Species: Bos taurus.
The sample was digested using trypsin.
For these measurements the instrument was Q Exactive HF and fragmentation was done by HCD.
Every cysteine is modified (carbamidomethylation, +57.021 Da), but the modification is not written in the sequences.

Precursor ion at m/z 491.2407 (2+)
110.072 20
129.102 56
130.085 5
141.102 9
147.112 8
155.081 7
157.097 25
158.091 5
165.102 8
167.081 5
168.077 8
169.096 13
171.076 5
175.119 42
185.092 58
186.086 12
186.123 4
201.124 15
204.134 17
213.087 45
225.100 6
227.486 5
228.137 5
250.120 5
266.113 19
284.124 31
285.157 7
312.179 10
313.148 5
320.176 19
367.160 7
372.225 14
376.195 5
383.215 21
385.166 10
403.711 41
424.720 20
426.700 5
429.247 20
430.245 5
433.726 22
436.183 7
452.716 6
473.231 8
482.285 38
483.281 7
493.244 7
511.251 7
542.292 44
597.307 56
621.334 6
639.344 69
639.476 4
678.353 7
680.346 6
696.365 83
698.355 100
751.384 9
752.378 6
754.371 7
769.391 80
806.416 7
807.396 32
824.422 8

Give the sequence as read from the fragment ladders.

The 2+ precursor ion, m/z 491.2407, has neutral mass 980.467 Da.

y ions, from the C-terminus, starting at water plus a proton (19.018):
y1 175.119: +156.101 = R
y2 312.179: +137.060 = H
y3 383.215: +71.036 = A
y4 482.285: +99.070 = V
y5 597.307: +115.022 = D
y6 698.355: +101.048 = T
y7 769.391: +71.036 = A
End of the y ladder to MH+: 212.08 = a mass that would fit D + P

b fragments, read from the N-terminus, starting with one proton (1.007):
b2 213.087: +212.080 = a mass that would fit D + P
b3 284.124: +71.037 = A
b4 385.166: +101.042 = T

So far the sequence reads {212.080}ATDVAHR, with masses in place of the unread parts.

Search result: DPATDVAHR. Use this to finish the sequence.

The gap of 212.080 is DP, calculated 212.080.
Its calculated mass is 980.468 Da, and the precursor gives 980.467.

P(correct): 0.99
Fragment assignments:
175.119 y1
312.179 y2
383.215 y3
482.285 y4
597.307 y5
698.355 y6
769.391 y7
433.726 y8²⁺
213.087 b2
284.124 b3
385.166 b4
158.091 y1-NH3
680.346 y6-H2O
751.384 y7-H2O
752.378 y7-NH3
376.195 y7-H2O²⁺
424.720 y8-H2O²⁺
266.113 b3-H2O
367.160 b4-H2O
185.092 a2
141.102 int PA-CO
169.096 int PA
110.072 imm H